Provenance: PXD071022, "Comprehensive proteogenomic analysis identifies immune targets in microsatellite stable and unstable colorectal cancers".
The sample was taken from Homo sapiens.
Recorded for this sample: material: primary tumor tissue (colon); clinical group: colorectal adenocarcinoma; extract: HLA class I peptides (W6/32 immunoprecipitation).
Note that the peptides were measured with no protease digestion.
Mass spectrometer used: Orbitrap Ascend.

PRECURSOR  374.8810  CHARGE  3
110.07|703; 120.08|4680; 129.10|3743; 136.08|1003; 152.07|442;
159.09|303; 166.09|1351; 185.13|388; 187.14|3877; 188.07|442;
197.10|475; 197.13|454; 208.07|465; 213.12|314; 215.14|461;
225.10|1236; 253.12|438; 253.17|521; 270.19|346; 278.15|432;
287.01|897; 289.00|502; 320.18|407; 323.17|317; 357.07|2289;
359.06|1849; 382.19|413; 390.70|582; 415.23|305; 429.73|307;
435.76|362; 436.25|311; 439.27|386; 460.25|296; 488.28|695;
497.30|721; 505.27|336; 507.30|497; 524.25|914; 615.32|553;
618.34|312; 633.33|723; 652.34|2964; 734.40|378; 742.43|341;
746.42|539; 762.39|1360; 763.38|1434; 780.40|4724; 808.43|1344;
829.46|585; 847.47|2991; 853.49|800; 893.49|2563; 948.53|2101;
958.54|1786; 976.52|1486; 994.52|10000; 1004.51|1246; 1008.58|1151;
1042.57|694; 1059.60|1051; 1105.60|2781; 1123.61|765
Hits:
  KTLQKRDSF: 0.99
Modified residues: none
Chemical formula: C49H83N15O15
Intensity explained: 50%
Bonds covered: 7 of 8
Taxon: Homo sapiens
Measured neutral mass: 1121.621 Da
Identified fragments: 166.09 = y1, 253.12 = y2, 524.25 = y4, 652.34 = y5, 780.40 = y6, 390.70 = y6++, 893.49 = y7, 994.52 = y8, 435.76 = b7++, 762.39 = y6-H2O, 763.38 = y6-NH3, 382.19 = y6-NH3++, 976.52 = y8-H2O, 213.12 = b2-NH3, 853.49 = b7-NH3, 187.14 = internal-TL-CO, 197.13 = internal-TL-H2O, 215.14 = internal-TL, 120.08 = immonium F